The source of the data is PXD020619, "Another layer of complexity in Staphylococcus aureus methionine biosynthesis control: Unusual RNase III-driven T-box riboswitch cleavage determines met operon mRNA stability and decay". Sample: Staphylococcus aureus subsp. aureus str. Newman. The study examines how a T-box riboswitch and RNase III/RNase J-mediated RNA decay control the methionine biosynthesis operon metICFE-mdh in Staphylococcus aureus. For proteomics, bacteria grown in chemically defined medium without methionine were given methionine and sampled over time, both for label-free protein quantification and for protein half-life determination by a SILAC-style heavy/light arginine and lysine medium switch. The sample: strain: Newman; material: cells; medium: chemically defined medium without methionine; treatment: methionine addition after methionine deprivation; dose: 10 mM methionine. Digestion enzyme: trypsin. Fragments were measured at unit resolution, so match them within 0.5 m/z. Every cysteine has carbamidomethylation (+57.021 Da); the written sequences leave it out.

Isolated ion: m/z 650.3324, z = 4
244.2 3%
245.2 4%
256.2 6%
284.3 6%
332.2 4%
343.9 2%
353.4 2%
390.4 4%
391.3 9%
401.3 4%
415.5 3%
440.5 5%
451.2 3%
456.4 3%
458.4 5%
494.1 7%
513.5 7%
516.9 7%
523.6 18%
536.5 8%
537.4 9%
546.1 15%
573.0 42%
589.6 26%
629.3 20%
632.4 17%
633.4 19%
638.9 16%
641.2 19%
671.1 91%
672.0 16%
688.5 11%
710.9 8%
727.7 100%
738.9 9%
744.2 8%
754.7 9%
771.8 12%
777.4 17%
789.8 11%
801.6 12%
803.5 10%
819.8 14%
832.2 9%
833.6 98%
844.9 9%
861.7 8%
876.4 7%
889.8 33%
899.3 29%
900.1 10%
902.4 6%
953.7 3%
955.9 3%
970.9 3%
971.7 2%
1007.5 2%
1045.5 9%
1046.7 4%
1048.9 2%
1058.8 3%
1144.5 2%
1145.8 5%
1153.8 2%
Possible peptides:
* CQSLQAIDEVLYSGQTGM[+15.9949]LSLRL (confidence 0.90)
Modifications: oxidation on M18
Mass error: +6.8 ppm
Species: Staphylococcus aureus
Neutral mass: 2597.300 Da
Stretches of unproven order: C1-A6, D8-E9, G14-L23
Annotation: y13++ 727.7 | y12++ 671.1 | b10++ 573.0 | b11++ 629.3 | b9++ 523.6 | b7 801.6 | b6 688.5 | b9 1045.5 | b13++ 754.7 | b12++ 710.9 | b10 1144.5